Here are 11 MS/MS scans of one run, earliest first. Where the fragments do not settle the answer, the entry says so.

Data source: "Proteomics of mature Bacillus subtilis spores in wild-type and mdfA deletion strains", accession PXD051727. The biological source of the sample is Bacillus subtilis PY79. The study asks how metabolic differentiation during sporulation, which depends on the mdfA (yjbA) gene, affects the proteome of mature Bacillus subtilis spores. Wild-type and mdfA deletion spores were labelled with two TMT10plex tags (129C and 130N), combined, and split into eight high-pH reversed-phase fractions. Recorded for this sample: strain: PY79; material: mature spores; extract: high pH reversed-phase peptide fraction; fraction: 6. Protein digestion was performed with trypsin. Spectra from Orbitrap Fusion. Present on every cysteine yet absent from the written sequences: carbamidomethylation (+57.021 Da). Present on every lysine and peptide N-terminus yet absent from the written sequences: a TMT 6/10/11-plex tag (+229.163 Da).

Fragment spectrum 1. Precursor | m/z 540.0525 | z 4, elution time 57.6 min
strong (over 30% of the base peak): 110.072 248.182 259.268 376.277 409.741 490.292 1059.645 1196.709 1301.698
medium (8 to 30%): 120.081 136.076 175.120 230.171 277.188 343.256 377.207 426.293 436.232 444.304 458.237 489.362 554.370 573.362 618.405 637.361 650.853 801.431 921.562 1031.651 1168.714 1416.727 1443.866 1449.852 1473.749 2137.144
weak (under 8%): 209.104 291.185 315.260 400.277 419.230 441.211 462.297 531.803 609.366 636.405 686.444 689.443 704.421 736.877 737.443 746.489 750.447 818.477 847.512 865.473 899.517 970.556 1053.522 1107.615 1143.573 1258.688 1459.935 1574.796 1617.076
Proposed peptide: M[+15.9949]LFITQAHAH[+15.9949]LQEK
Match confidence: leaning
Other contenders: none close
Matched peaks:
imm(H): 110.072
imm(F): 120.081
intact tag: 230.171
y1: 376.277
b1: 377.207
b2-CH4SO: 426.293
a2: 462.297
b2: 490.292
b3-CH4SO: 573.362
a3: 609.366
b3: 637.361
b4-CH4SO: 686.444
b4: 750.447
y5: 899.517
y6: 970.556
y7: 1107.615
b9: 1258.688

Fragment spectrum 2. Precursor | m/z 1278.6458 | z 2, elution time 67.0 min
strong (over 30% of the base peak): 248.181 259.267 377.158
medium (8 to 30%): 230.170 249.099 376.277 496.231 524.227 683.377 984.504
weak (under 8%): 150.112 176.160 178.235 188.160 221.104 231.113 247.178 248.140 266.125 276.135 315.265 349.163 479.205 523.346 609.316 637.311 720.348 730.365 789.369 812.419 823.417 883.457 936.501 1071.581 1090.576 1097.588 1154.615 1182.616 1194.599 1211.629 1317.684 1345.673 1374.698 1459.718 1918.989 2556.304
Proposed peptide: QHQFITSQ[-17.0265]YNITAECFK
Match confidence: leaning
Other contenders: none close
Matched peaks:
intact tag: 230.170
y1: 376.277
y2: 523.346
y3: 683.377
b10^2: 730.365
y4: 812.419
y5: 883.457
y6: 984.504
b7: 1071.581
y7: 1097.588
a8: 1154.615
b8: 1182.616
y8-NH3: 1194.599
y8: 1211.629
a9: 1317.684
b9: 1345.673
y9: 1374.698
b10: 1459.718
p: 2556.304

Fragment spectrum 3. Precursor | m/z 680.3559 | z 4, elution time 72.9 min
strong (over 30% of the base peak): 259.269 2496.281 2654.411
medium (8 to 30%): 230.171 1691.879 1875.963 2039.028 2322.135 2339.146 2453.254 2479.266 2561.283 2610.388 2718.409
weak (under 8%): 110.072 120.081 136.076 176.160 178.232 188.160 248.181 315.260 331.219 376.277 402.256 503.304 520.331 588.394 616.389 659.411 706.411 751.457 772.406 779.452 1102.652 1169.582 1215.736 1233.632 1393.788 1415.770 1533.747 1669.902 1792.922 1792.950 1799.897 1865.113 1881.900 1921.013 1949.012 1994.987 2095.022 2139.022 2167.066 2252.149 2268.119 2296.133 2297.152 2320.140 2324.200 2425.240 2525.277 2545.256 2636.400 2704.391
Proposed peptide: TATIYM[+15.9949]TFENSKEWGSK with a sodium ion in place of a proton (+21.982 Da) (unlocalised)
Match confidence: tentative
Other contenders: none close
Matched peaks:
imm(F): 120.081
imm(Y): 136.076
intact tag: 230.171
b1: 331.219
y1: 376.277
b2: 402.256
b3: 503.304
y3: 520.331
a4: 588.394
b4: 616.389
y4: 706.411
a5: 751.457
b5: 779.452
y8: 1415.770
y10: 1691.879
y11: 1792.922
y12-CH4SO: 1875.963
b13-CH4SO: 1949.012
b13-H2O: 1994.987
y13-CH4SO: 2039.028
y16-CH4SO: 2324.200
p: 2718.409

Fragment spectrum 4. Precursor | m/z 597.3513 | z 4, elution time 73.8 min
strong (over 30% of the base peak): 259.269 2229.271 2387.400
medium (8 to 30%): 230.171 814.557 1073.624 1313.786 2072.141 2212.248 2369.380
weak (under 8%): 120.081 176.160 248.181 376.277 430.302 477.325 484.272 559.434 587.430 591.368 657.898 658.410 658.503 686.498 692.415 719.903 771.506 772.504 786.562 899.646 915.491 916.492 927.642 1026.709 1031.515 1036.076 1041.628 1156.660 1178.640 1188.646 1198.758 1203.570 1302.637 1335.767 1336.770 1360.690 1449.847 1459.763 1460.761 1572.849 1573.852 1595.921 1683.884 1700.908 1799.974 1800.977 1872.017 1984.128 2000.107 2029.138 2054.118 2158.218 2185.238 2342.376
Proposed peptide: KVQLVGDDLFVTNTK, carrying a sodium ion in place of a proton (+21.982 Da) at an undetermined site
Match confidence: fairly confident
Other contenders: none close
Matched peaks:
imm(F): 120.081
intact tag: 230.171
y1: 376.277
y2: 477.325
a1: 559.434
b1: 587.430
y3: 591.368
a2: 658.503
b2: 686.498
y4: 692.415
a3: 786.562
b3: 814.557
a4: 899.646
b4: 927.642
b5: 1026.709
y8: 1188.646
b7: 1198.758
b8: 1335.767
b8+i: 1336.770
y10: 1360.690
y11: 1459.763
y11+i: 1460.761
y12: 1572.849
y12+i: 1573.852
b10: 1595.921
y13-NH3: 1683.884
y13: 1700.908
y14: 1799.974
y14+i: 1800.977

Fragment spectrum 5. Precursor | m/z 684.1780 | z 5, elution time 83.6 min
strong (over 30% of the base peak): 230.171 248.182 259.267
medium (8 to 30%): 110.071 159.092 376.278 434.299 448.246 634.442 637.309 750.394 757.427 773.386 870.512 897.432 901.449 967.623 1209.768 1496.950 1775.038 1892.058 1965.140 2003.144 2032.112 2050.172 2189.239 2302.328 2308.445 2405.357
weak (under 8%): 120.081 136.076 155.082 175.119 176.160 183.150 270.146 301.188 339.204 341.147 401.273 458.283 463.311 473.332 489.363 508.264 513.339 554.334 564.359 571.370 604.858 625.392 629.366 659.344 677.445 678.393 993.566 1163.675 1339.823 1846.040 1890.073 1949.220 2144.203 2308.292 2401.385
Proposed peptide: M[+15.9949]APNNQ[+0.9840]LVIWLDYDKGDSFKK isolated at M+1
Match confidence: leaning
Other contenders: M[+15.9949]APNN[+0.9840]QLVIWLDYDKGDSFKK isolated at M+1 (doubtful)
Matched peaks (best match):
imm(F): 120.081
imm(Y): 136.076
imm(W): 159.092
intact tag: 230.171
y1: 376.278
b2: 448.246
b4: 659.344
b5: 773.386
y11-NH3^2: 993.566
b9-CH4SO: 1163.675
y7: 1496.950
y9: 1775.038
y10: 1890.073
y11: 2003.144
y12: 2189.239
y13: 2302.328
y14: 2401.385

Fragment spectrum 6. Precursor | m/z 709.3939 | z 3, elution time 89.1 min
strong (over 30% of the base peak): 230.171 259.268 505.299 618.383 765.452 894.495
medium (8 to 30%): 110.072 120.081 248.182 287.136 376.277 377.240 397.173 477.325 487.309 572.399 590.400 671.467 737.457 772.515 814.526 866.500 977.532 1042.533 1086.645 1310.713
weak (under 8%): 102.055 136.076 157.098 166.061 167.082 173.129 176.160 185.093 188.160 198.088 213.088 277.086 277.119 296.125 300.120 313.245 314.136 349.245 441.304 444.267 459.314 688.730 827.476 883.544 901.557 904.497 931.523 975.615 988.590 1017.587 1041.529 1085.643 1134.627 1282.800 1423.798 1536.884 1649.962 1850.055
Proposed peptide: no confident match

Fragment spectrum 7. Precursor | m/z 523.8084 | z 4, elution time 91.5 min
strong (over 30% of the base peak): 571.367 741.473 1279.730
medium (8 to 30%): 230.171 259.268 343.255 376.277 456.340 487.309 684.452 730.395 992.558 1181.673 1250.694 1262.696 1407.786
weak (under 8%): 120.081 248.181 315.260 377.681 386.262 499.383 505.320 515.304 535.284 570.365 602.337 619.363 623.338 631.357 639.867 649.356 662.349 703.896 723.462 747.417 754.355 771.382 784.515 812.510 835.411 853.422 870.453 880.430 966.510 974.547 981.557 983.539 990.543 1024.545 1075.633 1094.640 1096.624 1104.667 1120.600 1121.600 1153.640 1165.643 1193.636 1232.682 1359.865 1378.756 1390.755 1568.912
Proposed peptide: no confident match

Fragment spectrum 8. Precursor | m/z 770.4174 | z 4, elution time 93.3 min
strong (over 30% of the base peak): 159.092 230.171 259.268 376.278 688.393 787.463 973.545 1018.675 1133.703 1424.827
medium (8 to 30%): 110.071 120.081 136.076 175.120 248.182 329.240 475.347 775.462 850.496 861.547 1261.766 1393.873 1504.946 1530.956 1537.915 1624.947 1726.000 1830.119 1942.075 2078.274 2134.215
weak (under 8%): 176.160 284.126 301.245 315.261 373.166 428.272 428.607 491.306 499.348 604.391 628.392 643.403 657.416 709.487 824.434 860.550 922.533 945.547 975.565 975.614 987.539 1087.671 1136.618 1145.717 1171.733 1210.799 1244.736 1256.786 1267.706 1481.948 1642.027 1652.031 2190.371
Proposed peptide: VPFDVWYSETSLYQN[+0.9840]GKIDK isolated at M+1
Match confidence: fairly confident
Other contenders: none close
Theoretical neutral mass: 3076.6366 Da | Cleavages seen: 15 of 19
Matched peaks:
imm(F): 120.081
imm(Y): 136.076
imm(W): 159.092
intact tag: 230.171
a1: 301.245
b1: 329.240
y1: 376.278
y2: 491.306
y3: 604.391
N[+0.9840]GKI internal: 643.403
b4: 688.393
b5: 787.463
a6: 945.547
b6: 973.545
y5: 1018.675
y6: 1133.703
b7: 1136.618
y7-NH3: 1244.736
y7: 1261.766
y8: 1424.827
y9: 1537.915
y10: 1624.947
y11: 1726.000
y13: 1942.075

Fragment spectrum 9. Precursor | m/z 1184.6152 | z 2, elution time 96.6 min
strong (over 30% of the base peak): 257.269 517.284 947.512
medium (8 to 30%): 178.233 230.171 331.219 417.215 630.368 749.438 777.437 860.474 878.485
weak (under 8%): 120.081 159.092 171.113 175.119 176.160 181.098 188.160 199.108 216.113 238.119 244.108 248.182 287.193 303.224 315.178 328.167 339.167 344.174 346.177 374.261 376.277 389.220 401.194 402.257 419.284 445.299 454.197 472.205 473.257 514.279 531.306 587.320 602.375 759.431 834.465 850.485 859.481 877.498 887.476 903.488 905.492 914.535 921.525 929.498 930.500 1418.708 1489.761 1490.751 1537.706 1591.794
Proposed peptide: TADLFTAPSATDPTFALGWR isolated at M+1
Match confidence: confident
Other contenders: none close
Theoretical neutral mass: 2366.2110 Da | Cleavages seen: 10 of 19
Matched peaks:
imm(F): 120.081
imm(W): 159.092
LG internal: 171.113
y1: 175.119
PT-H2O internal: 181.098
PT internal: 199.108
GW-CO internal: 216.113
intact tag: 230.171
GW internal: 244.108
a1: 303.224
PTF-H2O internal: 328.167
b1: 331.219
y2-NH3: 344.174
PTF internal: 346.177
a2: 374.261
FALG internal: 389.220
y3-NH3: 401.194
b2: 402.257
FTAP internal: 417.215
PSATD internal: 472.205
y4-NH3: 514.279
b3: 517.284
y4: 531.306
PTFALG internal: 587.320
a4: 602.375
b4: 630.368
a5: 749.438
b5-H2O: 759.431
b5: 777.437
a6: 850.485
b6-H2O: 860.474
b6: 878.485
y8-H2O: 929.498
y8-H2O+i: 930.500
y8: 947.512
y13: 1418.708
y14: 1489.761
y14+i: 1490.751

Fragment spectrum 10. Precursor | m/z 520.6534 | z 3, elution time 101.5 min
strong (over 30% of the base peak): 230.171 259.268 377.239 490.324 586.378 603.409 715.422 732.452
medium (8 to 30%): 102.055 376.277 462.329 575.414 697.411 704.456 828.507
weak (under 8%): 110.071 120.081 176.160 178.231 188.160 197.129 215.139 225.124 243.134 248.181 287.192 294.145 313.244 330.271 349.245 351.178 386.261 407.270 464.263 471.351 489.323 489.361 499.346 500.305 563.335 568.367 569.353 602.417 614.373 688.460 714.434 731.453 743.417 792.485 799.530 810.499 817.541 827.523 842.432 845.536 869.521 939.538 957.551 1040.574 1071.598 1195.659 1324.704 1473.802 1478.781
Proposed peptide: FLIELEN[-17.0265]LK
Match confidence: leaning
Other contenders: none close
Matched peaks:
imm(E): 102.055
imm(F): 120.081
IE-CO internal: 215.139
IE-H2O internal: 225.124
intact tag: 230.171
IE internal: 243.134
a1: 349.245
y1: 376.277
b1: 377.239
a2: 462.329
y2-H2O: 471.351
y2: 489.361
b2: 490.324
y3-H2O: 568.367
y3-NH3: 569.353
a3: 575.414
y3: 586.378
b3: 603.409
y4-H2O: 697.411
a4: 704.456
b4-H2O: 714.434
y4: 715.422
b4: 732.452
y5-H2O: 810.499
a5: 817.541
b5-H2O: 827.523
y5: 828.507
b5: 845.536
y6-H2O: 939.538
y6: 957.551
b7: 1071.598

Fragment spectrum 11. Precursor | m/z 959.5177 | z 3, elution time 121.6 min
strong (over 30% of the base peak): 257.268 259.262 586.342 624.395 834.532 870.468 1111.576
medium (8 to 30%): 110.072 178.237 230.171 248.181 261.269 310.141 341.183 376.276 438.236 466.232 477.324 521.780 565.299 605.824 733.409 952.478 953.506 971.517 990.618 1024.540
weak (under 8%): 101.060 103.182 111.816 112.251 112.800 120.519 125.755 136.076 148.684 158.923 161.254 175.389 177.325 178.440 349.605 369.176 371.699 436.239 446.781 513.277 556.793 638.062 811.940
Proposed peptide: GLADFHTASVGYQPPN[+0.9840]GVPIFTK isolated at M+1
Match confidence: fairly confident
Other contenders: none close
Theoretical neutral mass: 2874.5322 Da | Cleavages seen: 11 of 22
Matched peaks:
imm(H): 110.072
imm(Y): 136.076
intact tag: 230.171
PPN[+0.9840] internal: 310.141
PN[+0.9840]GV internal: 369.176
y1: 376.276
PPN[+0.9840]GV internal: 466.232
y2: 477.324
b8^2: 521.780
b9^2: 565.299
b4: 586.342
b10-H2O^2: 605.824
y3: 624.395
b5: 733.409
y5: 834.532
b6: 870.468
p-NH3^3: 953.506
b7: 971.517
y7: 990.618
b8-H2O: 1024.540
b9-H2O: 1111.576